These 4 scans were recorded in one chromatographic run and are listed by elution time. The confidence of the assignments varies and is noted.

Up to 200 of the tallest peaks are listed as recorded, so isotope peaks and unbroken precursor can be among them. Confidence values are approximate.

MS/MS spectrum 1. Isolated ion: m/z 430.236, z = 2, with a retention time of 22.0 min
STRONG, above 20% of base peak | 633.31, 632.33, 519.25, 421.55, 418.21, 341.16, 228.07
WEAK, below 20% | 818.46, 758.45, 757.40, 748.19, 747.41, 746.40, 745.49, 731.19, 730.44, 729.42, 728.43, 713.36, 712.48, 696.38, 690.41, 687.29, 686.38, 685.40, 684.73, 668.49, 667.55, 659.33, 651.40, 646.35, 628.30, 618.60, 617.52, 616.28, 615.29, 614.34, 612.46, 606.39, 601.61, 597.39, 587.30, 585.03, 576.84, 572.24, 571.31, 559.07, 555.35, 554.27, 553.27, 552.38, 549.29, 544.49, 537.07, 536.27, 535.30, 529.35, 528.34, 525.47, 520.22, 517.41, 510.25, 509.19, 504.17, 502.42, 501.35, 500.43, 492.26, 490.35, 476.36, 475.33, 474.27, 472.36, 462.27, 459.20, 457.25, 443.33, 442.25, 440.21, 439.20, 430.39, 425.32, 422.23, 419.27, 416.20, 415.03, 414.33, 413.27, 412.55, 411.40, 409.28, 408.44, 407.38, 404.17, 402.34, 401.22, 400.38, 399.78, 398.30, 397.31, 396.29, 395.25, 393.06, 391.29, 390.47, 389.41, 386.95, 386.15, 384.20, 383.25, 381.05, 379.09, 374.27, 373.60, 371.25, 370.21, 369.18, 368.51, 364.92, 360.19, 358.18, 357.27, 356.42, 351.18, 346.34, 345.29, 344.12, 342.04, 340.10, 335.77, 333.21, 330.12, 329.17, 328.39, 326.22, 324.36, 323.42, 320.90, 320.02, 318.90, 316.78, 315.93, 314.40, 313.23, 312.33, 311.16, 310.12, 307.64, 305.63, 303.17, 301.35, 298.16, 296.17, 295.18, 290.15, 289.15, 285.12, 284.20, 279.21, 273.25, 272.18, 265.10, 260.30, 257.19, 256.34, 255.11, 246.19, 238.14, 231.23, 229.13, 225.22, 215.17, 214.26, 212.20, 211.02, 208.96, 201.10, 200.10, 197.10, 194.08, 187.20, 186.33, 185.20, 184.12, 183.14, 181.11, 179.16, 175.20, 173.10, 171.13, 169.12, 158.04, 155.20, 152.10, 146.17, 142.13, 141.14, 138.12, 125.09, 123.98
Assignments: {"289.15": "y2", "418.21": "y3", "519.25": "y4", "632.33": "y5", "746.40": "y6", "373.60": "y6++", "228.07": "b2", "341.16": "b3", "442.25": "b4", "571.31": "b5", "729.42": "y6-NH3", "211.02": "b2-NH3", "313.23": "a3", "421.55": "prec-H2O++", "419.27": "y3 13C", "443.33": "b4 13C", "520.22": "y4 13C", "572.24": "b5 13C", "633.31": "y5 13C", "730.44": "y6-NH3 13C", "747.41": "y6 13C"}
Best hit: INITENR - highly likely, 95%
PTMs: none; Molecular formula: C35H62N12O13; Share of listed intensity explained: 71%; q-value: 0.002; Protein match: Glucose-6-phosphate isomerase (pgi, A0A4Q0SZV3)

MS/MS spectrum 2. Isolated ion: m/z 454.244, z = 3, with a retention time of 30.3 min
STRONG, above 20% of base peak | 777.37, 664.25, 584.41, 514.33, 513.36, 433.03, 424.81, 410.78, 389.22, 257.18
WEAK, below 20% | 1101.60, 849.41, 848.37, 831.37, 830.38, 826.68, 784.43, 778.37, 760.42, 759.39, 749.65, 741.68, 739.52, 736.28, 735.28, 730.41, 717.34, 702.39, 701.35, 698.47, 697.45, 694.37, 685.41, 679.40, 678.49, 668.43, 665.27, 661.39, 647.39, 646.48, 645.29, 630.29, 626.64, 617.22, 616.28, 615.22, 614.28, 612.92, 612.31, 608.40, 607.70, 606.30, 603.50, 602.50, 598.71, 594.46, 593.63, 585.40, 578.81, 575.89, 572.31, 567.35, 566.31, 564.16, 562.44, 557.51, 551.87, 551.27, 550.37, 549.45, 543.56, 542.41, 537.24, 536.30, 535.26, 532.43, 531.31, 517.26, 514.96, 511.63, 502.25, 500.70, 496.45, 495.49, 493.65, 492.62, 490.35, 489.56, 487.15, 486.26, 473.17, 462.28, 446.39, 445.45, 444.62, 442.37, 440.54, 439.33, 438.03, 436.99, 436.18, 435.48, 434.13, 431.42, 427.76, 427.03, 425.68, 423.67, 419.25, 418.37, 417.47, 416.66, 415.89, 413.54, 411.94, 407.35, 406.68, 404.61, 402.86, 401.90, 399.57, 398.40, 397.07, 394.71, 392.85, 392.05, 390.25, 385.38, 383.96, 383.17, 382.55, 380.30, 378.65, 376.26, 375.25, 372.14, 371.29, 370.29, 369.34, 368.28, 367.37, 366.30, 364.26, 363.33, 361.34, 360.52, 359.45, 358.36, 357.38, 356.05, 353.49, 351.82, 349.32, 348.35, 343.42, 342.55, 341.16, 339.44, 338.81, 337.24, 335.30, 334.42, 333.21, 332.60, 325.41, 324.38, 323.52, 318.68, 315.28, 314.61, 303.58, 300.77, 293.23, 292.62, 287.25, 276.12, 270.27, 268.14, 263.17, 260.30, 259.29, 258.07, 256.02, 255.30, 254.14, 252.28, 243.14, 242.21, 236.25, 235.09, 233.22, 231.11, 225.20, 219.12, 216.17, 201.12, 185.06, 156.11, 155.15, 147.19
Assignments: no assignments
Best hit: not identified

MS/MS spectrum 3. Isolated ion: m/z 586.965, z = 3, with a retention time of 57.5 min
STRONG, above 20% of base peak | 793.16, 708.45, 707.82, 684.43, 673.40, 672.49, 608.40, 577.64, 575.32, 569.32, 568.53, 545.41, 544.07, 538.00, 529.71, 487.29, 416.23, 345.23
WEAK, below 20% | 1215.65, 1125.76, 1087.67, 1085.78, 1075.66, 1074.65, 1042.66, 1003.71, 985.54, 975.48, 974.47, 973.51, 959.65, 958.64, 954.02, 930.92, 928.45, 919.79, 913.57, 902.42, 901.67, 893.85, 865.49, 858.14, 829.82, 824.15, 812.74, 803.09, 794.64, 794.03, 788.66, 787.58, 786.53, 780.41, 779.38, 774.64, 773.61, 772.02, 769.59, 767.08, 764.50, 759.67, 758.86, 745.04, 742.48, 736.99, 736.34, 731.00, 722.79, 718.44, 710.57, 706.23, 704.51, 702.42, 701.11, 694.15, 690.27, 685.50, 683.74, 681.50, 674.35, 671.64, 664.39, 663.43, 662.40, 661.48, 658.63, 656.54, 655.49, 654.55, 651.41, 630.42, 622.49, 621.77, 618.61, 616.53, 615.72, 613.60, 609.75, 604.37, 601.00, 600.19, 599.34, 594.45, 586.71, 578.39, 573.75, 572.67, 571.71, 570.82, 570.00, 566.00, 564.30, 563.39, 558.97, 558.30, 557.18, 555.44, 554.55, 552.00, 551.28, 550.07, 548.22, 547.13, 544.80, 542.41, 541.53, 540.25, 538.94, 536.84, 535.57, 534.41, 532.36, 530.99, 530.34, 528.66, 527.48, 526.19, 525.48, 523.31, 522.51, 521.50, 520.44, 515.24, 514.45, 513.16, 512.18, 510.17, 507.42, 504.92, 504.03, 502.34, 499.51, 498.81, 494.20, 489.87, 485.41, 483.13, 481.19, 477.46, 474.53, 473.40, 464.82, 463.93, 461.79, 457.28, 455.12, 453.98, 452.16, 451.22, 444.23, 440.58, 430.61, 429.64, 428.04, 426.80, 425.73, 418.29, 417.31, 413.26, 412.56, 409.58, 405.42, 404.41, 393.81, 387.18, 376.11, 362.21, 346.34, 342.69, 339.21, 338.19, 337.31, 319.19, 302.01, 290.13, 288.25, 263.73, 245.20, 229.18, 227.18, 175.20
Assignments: no assignments
Best hit: no peptide assigned

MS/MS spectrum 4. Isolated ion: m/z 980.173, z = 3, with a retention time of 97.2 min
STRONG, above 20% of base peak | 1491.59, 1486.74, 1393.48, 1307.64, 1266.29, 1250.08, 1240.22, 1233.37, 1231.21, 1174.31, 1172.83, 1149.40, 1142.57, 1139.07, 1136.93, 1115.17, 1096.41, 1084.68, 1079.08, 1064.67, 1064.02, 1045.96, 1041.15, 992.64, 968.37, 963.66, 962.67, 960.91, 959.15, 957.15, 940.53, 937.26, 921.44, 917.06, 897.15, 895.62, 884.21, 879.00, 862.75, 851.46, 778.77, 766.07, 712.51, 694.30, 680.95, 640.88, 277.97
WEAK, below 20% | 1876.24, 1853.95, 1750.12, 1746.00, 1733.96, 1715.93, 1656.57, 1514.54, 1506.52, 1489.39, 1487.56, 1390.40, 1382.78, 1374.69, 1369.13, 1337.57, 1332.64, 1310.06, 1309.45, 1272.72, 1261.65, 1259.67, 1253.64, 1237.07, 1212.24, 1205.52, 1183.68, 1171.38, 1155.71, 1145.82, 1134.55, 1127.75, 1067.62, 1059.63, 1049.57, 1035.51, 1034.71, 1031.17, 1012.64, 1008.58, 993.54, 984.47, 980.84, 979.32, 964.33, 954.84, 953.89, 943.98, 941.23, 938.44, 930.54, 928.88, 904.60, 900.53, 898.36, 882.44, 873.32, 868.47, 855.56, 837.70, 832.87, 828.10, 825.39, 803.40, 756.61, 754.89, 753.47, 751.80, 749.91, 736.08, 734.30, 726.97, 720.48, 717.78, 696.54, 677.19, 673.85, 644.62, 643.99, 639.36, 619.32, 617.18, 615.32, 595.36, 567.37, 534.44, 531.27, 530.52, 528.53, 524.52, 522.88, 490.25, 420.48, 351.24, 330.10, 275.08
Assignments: no assignments
Best hit: none found

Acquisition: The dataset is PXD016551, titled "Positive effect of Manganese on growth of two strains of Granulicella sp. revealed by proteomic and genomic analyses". Species of origin: Granulicella sp. Experimental condition: strain: WH15; genome: CP042596; material: cells (cytosolic protein extract); time: day 4 of growth; medium: PSYL5 medium. Enzyme used for proteolysis: trypsin. The peptide ions were fragmented by CID; the mass spectrometer was LTQ Orbitrap Velos. MS2 resolution: low (0.5 m/z tolerance).